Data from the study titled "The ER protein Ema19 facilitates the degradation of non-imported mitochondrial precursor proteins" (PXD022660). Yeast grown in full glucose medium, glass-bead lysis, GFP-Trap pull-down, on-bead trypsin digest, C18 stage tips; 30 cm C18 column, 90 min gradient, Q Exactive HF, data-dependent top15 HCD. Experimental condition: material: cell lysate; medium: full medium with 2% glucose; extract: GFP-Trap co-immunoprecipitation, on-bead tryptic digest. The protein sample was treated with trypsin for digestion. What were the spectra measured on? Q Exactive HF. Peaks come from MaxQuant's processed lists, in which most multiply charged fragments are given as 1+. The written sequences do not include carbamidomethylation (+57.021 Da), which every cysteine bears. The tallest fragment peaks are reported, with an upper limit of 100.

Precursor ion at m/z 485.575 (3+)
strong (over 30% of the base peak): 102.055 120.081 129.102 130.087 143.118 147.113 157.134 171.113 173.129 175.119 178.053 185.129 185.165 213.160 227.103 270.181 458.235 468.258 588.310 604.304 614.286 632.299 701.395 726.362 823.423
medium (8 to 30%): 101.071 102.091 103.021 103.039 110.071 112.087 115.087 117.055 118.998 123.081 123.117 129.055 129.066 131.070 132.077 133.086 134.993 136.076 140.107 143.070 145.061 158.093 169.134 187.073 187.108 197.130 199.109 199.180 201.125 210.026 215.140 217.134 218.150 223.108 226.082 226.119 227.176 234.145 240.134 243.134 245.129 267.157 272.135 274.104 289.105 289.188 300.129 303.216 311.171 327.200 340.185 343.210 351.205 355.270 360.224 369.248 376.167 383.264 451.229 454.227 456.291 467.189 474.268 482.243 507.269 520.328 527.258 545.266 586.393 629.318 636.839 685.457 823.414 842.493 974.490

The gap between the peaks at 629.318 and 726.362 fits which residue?
A difference of 97.044 is observed; it matches proline (P), residue mass 97.053.

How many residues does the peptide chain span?
13 residues.

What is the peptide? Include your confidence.
RVSDSSPPFMFGK (99%)

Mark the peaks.
- y(1)+, 147.113
- y(3)+, 351.205
- y(4)+, 482.243
- y(5)+, 629.318
- y(6)+, 726.362
- y(7)+, 823.414
- b(3)+, 343.210
- b(4)+, 458.235
- b(5)+, 545.266
- b(6)+, 632.299
- y(1)-H2O+, 129.102
- y(1)-NH3+, 130.087
- y(2)-NH3+, 187.108
- b(2)-NH3++, 120.081
- b(5)-H2O+, 527.258
- b(6)-H2O+, 614.286
- a(6)+, 604.304
- immonium R-NH3, 112.087

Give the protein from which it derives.
Fatty aldehyde dehydrogenase HFD1 (HFD1, Q04458, Saccharomyces cerevisiae), residues 109 to 121.

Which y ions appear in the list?
y1, y3, y4, y5, y6 and y7.